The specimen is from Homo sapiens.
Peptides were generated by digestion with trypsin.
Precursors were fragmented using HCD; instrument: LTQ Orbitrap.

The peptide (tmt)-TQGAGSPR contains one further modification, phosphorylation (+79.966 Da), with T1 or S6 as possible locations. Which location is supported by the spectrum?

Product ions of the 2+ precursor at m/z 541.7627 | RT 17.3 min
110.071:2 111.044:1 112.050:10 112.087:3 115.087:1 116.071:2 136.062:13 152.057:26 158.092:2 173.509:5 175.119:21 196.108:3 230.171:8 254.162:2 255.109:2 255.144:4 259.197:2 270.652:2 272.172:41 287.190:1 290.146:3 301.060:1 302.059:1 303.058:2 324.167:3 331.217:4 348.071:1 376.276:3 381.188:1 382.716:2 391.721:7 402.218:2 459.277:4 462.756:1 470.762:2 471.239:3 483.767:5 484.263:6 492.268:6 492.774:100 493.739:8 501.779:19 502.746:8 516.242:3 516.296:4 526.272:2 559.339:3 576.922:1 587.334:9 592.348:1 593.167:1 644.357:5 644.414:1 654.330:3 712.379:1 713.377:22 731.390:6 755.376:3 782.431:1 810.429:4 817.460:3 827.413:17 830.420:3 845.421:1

Assigned site S6: (tmt)-TQGAGS(ph)PR. Fits S6, not T1: b2 at 459.277, b4 at 587.334 and b5 at 644.357.

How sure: 0.99
Peak assignments: p-H3PO4^2 (492.774) | y2 (272.172) | b6-H3PO4 (713.377) | y1 (175.119) | b4 (587.334) | tag ion (230.171) | b5 (644.357) | y2-NH3 (255.144) | b7-H3PO4 (810.429) | b2 (459.277) | b3 (516.296) | b1 (331.217) | a4 (559.339) | imm(R-NH3) (112.087) | y7-H3PO4 (654.330) | y6-H3PO4 (526.272) | y2-H2O (254.162) | y1-NH3 (158.092)